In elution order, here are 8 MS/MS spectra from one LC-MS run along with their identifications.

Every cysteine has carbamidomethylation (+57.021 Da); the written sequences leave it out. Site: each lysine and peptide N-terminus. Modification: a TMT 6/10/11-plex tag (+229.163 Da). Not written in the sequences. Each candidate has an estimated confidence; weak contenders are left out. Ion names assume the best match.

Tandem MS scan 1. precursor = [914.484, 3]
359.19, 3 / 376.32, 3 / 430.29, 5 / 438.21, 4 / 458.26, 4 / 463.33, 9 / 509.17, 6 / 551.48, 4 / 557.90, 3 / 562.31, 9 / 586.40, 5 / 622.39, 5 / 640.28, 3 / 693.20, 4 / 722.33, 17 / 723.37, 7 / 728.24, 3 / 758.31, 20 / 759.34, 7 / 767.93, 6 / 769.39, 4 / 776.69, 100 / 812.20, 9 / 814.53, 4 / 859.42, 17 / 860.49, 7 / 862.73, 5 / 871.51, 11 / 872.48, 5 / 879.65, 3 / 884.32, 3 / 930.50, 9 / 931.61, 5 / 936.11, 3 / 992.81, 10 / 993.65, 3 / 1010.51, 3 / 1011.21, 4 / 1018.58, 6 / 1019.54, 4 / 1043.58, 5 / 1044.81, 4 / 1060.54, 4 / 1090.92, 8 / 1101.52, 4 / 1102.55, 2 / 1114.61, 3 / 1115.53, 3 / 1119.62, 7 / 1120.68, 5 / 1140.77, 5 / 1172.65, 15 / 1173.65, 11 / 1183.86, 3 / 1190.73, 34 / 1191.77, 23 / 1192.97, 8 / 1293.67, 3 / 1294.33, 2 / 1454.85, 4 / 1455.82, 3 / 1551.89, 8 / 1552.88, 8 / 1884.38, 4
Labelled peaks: y1 at 376.32 | y2 at 463.33 | y3 at 562.31 | y4 at 722.33 | y5 at 859.42 | y6 at 930.50 | y7 at 1043.58 | y8 at 1114.61 | y8^2+ at 557.90 | y9^2+ at 622.39 | y11 at 1454.85 | y11^2+ at 728.24 | y12 at 1551.89 | y12^2+ at 776.69 | y13^2+ at 812.20 | y14^2+ at 862.73 | y15^2+ at 936.11 | y16^2+ at 992.81 | b1 at 359.19 | b2 at 458.26 | b3 at 586.40 | b5 at 758.31 | b6 at 871.51 | b7 at 1018.58 | b8 at 1119.62 | b9 at 1190.73 | b13^2+ at 814.53 | b17^2+ at 1010.51 | b8-H2O at 1101.52 | b9-H2O at 1172.65 | y4 13C at 723.37 | b5 13C at 759.34 | y5 13C at 860.49 | b6 13C at 872.48 | y6 13C at 931.61 | b7 13C at 1019.54 | b8 13C at 1120.68 | b9 13C at 1191.77 | y11 13C at 1455.82 | y12 13C at 1552.88
Match: EVQGDLFTAPPNEALAHCVSK - very strong
Calculated monoisotopic mass: 2740.4260 Da
Source protein: O-acetyl-ADP-ribose deacetylase 1 (PAPYR_3896, A0ABQ8UKV7)
Neutral mass: 2740.430 Da

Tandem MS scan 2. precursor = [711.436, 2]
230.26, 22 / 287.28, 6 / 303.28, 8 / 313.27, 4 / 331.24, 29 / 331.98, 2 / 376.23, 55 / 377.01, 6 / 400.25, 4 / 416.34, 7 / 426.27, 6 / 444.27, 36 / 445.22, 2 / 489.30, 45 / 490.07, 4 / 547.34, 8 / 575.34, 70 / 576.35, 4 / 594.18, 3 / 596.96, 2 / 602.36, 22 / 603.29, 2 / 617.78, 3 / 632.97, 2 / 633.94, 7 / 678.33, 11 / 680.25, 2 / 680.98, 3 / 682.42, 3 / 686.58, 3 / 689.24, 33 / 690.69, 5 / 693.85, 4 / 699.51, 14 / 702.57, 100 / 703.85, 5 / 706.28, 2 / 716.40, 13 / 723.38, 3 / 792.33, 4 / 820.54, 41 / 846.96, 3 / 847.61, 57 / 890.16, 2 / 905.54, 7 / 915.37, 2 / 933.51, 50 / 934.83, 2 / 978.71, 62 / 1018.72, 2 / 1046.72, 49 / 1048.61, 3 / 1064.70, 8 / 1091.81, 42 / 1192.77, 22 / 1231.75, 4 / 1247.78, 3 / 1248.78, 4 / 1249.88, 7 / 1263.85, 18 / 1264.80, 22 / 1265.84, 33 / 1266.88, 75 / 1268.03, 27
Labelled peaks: y1 at 376.23 | y2 at 489.30 | y3 at 602.36 | y4 at 716.40 | y5 at 847.61 | y6 at 978.71 | y7 at 1091.81 | b1 at 331.24 | b2 at 444.27 | b3 at 575.34 | b4 at 706.28 | b5 at 820.54 | b6 at 933.51 | b7 at 1046.72 | y4-NH3 at 699.51 | b2-H2O at 426.27 | b6-H2O at 915.37 | a1 at 303.28 | a2 at 416.34 | a3 at 547.34 | a4 at 678.33 | a6 at 905.54 | p-H2O^2+ at 702.57 | b2 13C at 445.22 | b3 13C at 576.35 | y3 13C at 603.29
Match: TLMMNLLK - very strong
Calculated monoisotopic mass: 1420.8552 Da
Source protein: Acetyl-CoA synthetase (PAPYR_1269, A0ABQ8UX06)
Neutral mass: 1420.857 Da

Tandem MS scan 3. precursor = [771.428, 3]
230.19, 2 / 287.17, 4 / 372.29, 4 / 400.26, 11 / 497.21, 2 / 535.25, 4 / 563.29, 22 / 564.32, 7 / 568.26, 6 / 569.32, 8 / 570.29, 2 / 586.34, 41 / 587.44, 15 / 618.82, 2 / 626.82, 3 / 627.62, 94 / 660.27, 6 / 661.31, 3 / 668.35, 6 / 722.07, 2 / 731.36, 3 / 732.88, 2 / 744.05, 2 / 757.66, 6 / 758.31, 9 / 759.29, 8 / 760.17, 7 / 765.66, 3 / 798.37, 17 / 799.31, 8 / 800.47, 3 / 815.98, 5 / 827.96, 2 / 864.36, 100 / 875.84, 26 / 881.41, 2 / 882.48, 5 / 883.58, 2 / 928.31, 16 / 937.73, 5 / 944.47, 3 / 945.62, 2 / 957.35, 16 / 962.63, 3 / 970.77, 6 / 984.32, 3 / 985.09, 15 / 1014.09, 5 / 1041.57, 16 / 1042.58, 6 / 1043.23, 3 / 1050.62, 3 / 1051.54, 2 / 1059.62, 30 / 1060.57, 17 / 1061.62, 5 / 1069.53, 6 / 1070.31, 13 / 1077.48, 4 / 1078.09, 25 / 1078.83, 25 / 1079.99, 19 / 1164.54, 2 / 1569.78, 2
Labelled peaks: y5 at 586.34 | y7 at 798.37 | y10^2+ at 627.62 | y15^2+ at 875.84 | y16^2+ at 957.35 | b1 at 287.17 | b2 at 400.26 | b3 at 563.29 | b4 at 660.27 | b7 at 944.47 | b8 at 1059.62 | b11^2+ at 758.31 | b13^2+ at 864.36 | b14^2+ at 928.31 | b17^2+ at 1069.53 | y5-H2O at 568.26 | y5-NH3 at 569.32 | y9-NH3 at 1050.62 | a2 at 372.29 | a3 at 535.25 | b8-H2O or b16^2+ at 1041.57 | b3 13C at 564.32 | y5-NH3 13C at 570.29 | y5 13C at 587.44 | b4 13C at 661.31 | y7 13C at 799.31 | b7 13C at 945.62 | y9-NH3 13C at 1051.54 | b8 13C at 1060.57
Match: GLYPVGQDWLRPDQIIGR - very strong
Calculated monoisotopic mass: 2311.2640 Da
Source protein: Signal peptidase complex catalytic subunit SEC11 (PAPYR_965, A0ABQ8UXP8)
Neutral mass: 2311.262 Da

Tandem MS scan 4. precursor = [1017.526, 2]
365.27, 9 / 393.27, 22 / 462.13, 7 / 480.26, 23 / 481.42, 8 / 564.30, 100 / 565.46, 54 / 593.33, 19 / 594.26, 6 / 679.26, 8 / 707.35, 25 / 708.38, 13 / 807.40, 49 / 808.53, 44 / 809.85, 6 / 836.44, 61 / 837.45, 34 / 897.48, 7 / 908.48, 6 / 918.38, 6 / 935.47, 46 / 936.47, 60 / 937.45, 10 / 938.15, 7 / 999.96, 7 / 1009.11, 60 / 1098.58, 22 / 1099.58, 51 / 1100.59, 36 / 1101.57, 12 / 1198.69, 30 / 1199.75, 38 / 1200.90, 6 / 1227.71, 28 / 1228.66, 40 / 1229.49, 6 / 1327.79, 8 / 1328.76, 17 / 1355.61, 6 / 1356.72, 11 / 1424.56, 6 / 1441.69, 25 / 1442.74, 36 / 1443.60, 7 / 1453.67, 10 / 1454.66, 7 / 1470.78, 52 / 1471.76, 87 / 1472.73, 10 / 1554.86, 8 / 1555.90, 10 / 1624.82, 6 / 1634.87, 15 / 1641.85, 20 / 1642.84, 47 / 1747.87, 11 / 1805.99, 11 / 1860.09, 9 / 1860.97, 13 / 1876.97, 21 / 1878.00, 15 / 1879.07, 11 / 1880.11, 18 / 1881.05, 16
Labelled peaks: y4 at 564.30 | y7 at 807.40 | y8 at 936.47 | y9 at 1099.58 | y10 at 1198.69 | y11 at 1327.79 | y12 at 1441.69 | y13 at 1554.86 | y14 at 1641.85 | b1 at 393.27 | b2 at 480.26 | b3 at 593.33 | b4 at 707.35 | b5 at 836.44 | b6 at 935.47 | b7 at 1098.58 | b8 at 1227.71 | b10 at 1355.61 | b11 at 1470.78 | y12-NH3 at 1424.56 | y14-NH3 at 1624.82 | b2-H2O at 462.13 | b11-NH3 at 1453.67 | a1 at 365.27 | y5 or a4 at 679.26 | b2 13C at 481.42 | b3 13C at 594.26 | b4 13C at 708.38 | b5 13C at 837.45 | y8 13C at 937.45 | y9 13C at 1100.59 | b11-NH3 13C at 1454.66
Match: YSINEVYEGADYILR - very strong
Calculated monoisotopic mass: 2033.0309 Da
Source protein: Trafficking protein particle complex subunit 8 (PAPYR_5739, A0ABQ8UJE2)
Neutral mass: 2033.037 Da

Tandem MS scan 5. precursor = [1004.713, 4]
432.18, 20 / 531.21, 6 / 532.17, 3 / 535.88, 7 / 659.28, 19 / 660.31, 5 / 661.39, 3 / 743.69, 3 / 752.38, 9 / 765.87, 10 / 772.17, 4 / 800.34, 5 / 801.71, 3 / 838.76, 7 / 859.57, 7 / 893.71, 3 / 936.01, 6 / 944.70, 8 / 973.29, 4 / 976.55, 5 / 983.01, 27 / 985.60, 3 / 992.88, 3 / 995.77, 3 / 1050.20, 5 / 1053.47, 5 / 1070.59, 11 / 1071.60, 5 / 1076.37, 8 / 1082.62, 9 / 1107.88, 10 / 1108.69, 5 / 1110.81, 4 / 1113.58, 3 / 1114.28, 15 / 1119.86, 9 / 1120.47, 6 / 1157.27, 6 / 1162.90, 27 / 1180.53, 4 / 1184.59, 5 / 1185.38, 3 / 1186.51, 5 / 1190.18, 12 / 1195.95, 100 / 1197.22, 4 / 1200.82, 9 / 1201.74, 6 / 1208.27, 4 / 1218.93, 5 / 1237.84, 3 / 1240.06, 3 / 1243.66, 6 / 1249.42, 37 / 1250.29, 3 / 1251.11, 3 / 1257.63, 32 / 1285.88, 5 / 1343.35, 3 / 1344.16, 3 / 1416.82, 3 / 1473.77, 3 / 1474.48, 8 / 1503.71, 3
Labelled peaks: y3 at 432.18 | y4 at 531.21 | y5 at 659.28 | y7 at 859.57 | y9 at 1070.59 | y9^2+ at 535.88 | y10 at 1184.59 | y13 at 1503.71 | y13^2+ at 752.38 | y21^2+ at 1243.66 | b10^2+ at 765.87 | b13^2+ at 936.01 | b15^2+ at 1050.20 | b16^2+ at 1107.88 | b17^2+ at 1200.82 | b21^2+ at 1416.82 | b22^2+ at 1473.77 | b22^3+ at 983.01 | b26^3+ at 1119.86 | b27^3+ at 1162.90 | b28^3+ at 1195.95 | y4 13C at 532.17 | y5 13C at 660.31 | y9 13C at 1071.60
Match: LYDHLFMHEDPNEVEDWLGDM(ox)NPNSLQVCPR - very strong
Calculated monoisotopic mass: 4014.8178 Da
Source protein: glutamine--tRNA ligase (PAPYR_2615, A0ABQ8URK0)
Neutral mass: 4014.823 Da

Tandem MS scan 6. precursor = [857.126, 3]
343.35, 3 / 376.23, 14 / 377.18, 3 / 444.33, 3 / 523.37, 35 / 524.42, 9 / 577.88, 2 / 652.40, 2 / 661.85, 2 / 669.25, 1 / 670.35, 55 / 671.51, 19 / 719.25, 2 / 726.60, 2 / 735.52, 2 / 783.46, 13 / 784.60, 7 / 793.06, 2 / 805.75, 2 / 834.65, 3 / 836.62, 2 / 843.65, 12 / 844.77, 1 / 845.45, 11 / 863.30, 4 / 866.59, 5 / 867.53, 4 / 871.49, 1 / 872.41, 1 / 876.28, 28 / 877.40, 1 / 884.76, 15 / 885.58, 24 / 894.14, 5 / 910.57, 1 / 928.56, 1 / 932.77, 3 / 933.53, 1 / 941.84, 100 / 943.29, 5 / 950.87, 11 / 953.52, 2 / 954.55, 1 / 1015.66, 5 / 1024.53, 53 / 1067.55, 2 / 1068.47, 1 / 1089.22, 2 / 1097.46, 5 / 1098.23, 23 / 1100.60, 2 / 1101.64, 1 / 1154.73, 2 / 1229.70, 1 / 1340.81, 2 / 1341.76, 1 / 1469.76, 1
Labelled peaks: y1 at 376.23 | y2 at 523.37 | y4 at 783.46 | y7 at 1100.60 | b1 at 343.35 | b2 at 444.33 | b9^2+ at 577.88 | b11 at 1469.76 | b11^2+ at 735.52 | b14^2+ at 894.14 | b17^2+ at 1097.46 | b13-H2O^2+ at 834.65 | b4 or y3 at 670.35 | b13^2+ or y12-H2O^2+ at 843.65 | b14-H2O^2+ or y5 at 884.76 | y14^2+ or b15^2+ at 950.87 | y1 13C at 377.18 | y2 13C at 524.42 | y4 13C at 784.60 | y7 13C at 1101.64
Match: LTPEPVSNSWEDTTLFFK - very strong
Calculated monoisotopic mass: 2568.3518 Da
Source protein: DOMON domain-containing protein (PAPYR_83, A0ABQ8UWN4)
Neutral mass: 2568.356 Da

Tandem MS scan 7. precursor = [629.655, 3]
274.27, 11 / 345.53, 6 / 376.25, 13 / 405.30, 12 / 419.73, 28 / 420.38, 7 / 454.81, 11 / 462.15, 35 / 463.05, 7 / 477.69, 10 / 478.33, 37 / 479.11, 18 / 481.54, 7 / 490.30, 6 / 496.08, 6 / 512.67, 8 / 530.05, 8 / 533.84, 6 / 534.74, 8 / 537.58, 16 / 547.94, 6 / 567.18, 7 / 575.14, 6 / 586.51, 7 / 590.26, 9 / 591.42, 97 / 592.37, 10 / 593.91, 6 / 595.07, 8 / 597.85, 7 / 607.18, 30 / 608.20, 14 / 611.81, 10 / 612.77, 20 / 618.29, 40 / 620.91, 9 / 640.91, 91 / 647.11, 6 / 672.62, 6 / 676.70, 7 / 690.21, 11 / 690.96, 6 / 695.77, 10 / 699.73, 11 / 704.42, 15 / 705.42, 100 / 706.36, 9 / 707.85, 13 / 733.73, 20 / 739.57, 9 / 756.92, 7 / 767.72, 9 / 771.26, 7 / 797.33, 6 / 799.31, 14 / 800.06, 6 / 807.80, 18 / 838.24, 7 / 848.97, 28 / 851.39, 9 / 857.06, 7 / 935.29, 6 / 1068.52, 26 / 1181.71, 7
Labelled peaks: y2 at 274.27 | y4 at 478.33 | y5 at 607.18 | b4 at 739.57 | b7 at 1068.52 | b7^2+ at 534.74 | b8 at 1181.71 | b8^2+ at 591.42 | b9^2+ at 640.91 | b10^2+ at 705.42 | b11^2+ at 733.73 | b12^2+ at 807.80 | b13^2+ at 857.06 | y5-NH3 at 590.26 | y5 13C at 608.20
Match: SFQFVDDLVEGM(ox)VR - strong
Calculated monoisotopic mass: 1885.9447 Da
Source protein: UDP-glucuronic acid decarboxylase 1 (PAPYR_10609, A0ABQ8U5L2)
Neutral mass: 1885.943 Da

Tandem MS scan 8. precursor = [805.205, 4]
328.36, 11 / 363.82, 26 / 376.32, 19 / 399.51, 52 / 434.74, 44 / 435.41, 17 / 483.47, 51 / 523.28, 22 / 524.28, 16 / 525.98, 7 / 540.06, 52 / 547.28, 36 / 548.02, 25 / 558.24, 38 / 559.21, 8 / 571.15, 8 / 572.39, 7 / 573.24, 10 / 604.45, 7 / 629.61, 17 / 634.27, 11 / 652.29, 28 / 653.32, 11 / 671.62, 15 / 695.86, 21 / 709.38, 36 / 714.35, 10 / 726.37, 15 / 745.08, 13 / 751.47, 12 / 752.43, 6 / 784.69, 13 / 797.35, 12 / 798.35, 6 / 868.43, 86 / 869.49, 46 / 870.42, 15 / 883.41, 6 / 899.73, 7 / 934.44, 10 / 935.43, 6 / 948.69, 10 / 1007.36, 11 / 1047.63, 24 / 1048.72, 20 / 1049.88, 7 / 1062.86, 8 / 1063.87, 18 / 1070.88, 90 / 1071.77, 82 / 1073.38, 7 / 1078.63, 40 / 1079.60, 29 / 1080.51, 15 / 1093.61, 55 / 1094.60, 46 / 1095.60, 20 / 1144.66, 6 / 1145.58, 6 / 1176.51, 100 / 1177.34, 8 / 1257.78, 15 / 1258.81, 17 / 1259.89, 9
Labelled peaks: y1 at 376.32 | y2 at 523.28 | y3 at 652.29 | y4 at 751.47 | y7 at 1093.61 | y7^2+ at 547.28 | y17^2+ at 1070.88 | b4 at 558.24 | b6 at 726.37 | b6^2+ at 363.82 | b7 at 797.35 | b8 at 868.43 | b9^2+ at 483.47 | b10 at 1078.63 | y3-H2O at 634.27 | b4 13C at 559.21 | y3 13C at 653.32 | y4 13C at 752.43 | b7 13C at 798.35 | b8 13C at 869.49 | b10 13C at 1079.60 | y7 13C at 1094.60
Match: DAAAPAAAPLPPVPTTVELLPNMVEFK - strong
Calculated monoisotopic mass: 3216.7874 Da
Source protein: Glycine--tRNA ligase 1 (PAPYR_6672, A0ABQ8UJW9)
Neutral mass: 3216.791 Da

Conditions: The analysed material came from Paratrimastix pyriformis. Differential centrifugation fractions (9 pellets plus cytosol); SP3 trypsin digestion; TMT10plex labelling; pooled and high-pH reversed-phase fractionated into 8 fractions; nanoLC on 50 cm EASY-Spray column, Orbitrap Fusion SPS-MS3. Digest: trypsin. The peptide ions were fragmented by CID; the mass spectrometer was Orbitrap Fusion. Fragment m/z values are accurate only to about 0.5.